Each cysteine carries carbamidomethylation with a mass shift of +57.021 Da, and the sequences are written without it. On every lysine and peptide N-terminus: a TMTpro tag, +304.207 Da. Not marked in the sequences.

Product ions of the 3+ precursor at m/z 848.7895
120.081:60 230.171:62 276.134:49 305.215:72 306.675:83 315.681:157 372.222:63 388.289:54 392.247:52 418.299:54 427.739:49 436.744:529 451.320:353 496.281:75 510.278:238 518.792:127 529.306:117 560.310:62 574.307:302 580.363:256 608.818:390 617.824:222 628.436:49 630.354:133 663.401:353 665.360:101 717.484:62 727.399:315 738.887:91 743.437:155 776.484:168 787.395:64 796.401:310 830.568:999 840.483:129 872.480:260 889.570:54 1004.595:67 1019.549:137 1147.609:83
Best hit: SHTLEFQSLEDLIM[Oxidation]EK, secure, 99%
Explained intensity: 78%
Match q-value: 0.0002
Protein match: Protein LRATD2 (LRATD2, Q96KN1)
Protein's organism: Homo sapiens
Measured neutral mass: 2543.347 Da
Residues the ladder does not order: L9-E10
Ion assignments: Imm-F 120.081; int FQ 276.134; intact tag 305.215; b3-H2O^2+ 306.675; b3^2+ 315.681; b4^2+ 372.222; b1 392.247; b5-H2O^2+ 427.739; b5^2+ 436.744; y1 451.320; b6^2+ 510.278; b2 529.306; b7^2+ 574.307; y2 580.363; b8-H2O^2+ 608.818; b8^2+ 617.824; b3 630.354; y3-CH4SO 663.401; b9-H2O^2+ 665.360; y3 727.399; b10^2+ 738.887; b4 743.437; y4-CH4SO 776.484; b11-H2O^2+ 787.395; b11^2+ 796.401; y4 840.483; b5 872.480; y5-CH4SO 889.570; y6-CH4SO 1004.595; b6 1019.549; b7 1147.609

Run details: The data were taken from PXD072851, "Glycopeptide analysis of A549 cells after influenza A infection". Recorded for this sample: organism: Homo sapiens; influenza A virus; strain: A549; material: cells; fraction: F14. The peptides result from digestion with trypsin. How were the ions fragmented? By HCD.